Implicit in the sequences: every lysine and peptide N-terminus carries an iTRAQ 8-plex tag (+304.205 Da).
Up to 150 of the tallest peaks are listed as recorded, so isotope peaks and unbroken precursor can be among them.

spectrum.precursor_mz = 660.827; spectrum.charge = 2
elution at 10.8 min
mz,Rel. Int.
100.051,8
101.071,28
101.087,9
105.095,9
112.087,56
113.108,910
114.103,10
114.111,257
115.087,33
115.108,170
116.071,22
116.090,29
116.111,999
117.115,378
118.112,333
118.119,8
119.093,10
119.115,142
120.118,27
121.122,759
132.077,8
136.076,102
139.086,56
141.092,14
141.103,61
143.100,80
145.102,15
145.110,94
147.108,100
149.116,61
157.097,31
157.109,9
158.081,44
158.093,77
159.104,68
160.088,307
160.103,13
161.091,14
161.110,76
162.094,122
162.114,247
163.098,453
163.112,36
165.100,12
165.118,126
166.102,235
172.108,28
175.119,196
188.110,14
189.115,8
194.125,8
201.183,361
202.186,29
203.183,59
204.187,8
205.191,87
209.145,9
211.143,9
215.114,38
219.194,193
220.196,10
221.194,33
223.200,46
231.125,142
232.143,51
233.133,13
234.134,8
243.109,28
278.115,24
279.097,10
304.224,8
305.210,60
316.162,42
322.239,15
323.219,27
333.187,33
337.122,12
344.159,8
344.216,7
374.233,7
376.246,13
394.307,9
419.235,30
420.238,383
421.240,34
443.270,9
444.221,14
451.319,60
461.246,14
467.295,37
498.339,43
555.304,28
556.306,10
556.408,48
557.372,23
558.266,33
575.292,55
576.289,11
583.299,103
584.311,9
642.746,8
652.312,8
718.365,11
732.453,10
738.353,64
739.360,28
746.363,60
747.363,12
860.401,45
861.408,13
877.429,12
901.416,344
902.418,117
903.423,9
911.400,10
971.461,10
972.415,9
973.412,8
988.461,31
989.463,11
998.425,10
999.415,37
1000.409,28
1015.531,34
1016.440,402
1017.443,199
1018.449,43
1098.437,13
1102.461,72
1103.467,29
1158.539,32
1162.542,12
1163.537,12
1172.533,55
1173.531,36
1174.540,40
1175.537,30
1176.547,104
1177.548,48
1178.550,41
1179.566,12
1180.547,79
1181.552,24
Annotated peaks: 175.119: y1; 232.143: y2; 333.187: y3; 461.246: y4; 231.125: y4++; 575.292: y5; 738.353: y6; 901.416: y7; 420.238: b1; 583.299: b2; 746.363: b3; 860.401: b4; 988.461: b5; 157.109: y1-H2O; 158.093: y1-NH3; 215.114: y2-NH3; 316.162: y3-NH3; 444.221: y4-NH3; 558.266: y5-NH3; 555.304: a2; 718.365: a3; 652.312: prec-NH3++; 101.071: Imm-Q; 112.087: Imm-R-NH3; 136.076: Imm-Y; 305.210: intact tag; 113.108: tag reporter; 114.103: tag reporter; 114.111: tag reporter; 115.108: tag reporter; 116.111: tag reporter; 117.115: tag reporter; 118.112: tag reporter; 118.119: tag reporter; 119.115: tag reporter; 120.118: tag reporter; 121.122: tag reporter; 421.240: b1 isotope; 556.306: a2 isotope; 739.360: y6 isotope; 747.363: b3 isotope; 861.408: b4 isotope; 902.418: y7 isotope; 903.423: y7 2nd isotope; 989.463: b5 isotope
Putative peptide: DYYNQTGR
Conf.: firm
Molecular formula: C50[13C]7H85N16[15N]O19; Bonds covered: 7 of 7; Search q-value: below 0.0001; Residues the ladder does not order: none

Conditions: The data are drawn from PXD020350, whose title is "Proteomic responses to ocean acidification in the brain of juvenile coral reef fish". Source species: Acanthochromis polyacanthus. Recorded for this sample: material: whole brain; time: juvenile, 5 weeks old; extract: protein, tryptic peptides, SCX fractionated; mixed channels: control and elevated CO2 (short-term, long-term, inter-generational) for sensitive and tolerant parental phenotypes. The digest was prepared with trypsin. Analysis was carried out on Q Exactive HF.